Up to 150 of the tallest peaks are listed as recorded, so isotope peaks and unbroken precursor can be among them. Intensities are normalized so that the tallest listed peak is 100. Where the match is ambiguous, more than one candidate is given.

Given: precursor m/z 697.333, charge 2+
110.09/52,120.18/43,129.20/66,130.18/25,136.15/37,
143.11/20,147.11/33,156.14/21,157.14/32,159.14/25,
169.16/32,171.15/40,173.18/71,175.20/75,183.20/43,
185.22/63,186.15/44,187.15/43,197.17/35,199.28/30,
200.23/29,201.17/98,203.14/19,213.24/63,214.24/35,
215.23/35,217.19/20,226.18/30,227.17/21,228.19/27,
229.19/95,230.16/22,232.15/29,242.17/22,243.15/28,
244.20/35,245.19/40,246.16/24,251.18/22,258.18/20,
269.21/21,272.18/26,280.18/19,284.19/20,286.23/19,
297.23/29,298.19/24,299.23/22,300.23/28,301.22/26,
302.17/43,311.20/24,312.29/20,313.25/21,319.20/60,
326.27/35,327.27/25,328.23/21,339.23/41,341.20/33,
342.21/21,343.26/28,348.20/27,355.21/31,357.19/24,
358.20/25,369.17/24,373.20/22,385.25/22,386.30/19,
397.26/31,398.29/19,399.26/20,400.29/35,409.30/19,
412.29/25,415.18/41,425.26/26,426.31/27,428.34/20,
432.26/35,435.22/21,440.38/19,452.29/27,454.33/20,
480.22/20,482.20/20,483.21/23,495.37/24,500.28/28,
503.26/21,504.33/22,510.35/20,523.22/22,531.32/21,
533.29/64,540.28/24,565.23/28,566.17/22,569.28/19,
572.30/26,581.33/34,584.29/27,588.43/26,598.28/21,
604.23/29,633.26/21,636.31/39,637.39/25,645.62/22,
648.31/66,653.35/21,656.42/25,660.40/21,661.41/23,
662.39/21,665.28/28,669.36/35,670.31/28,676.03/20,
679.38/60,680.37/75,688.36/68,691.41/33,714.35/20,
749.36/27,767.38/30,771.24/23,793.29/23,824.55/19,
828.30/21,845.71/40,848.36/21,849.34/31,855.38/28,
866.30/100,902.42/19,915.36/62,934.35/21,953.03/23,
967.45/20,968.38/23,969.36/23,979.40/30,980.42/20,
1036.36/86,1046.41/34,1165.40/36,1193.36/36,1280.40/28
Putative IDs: {"TVFMSNSFAAYR": "almost certain"}
Molecular formula: C63H92N16O18S | Calculated mass: 1392.6496 Da | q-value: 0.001 | Neutral mass: 1392.651 Da | Residues whose order the peaks leave open: T1-V2, A10-Y11
Marked peaks: 201.17 b2, 175.20 y1, 680.37 b6, 173.18 a2, 688.36 p-H2O++, 915.36 y8, 183.20 b2-H2O, 120.18 imm. F, 136.15 imm. Y, 1193.36 y10, 1046.41 y9, 157.14 y1-H2O, 767.38 b7, 749.36 b7-H2O, 348.20 b3, 968.38 b9-NH3, 828.30 y7, 714.35 y6, 480.22 y4, 967.45 b9-H2O, 409.30 y3

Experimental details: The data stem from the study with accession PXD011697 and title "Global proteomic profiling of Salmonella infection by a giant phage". The sample is from Salmonella phage SPN3US. Sample details: material: cells; medium: M9CA medium with glucose. Proteolytic enzyme: trypsin. Run on Orbitrap Fusion Lumos. The fragment scans are low resolution (about ±0.5 m/z).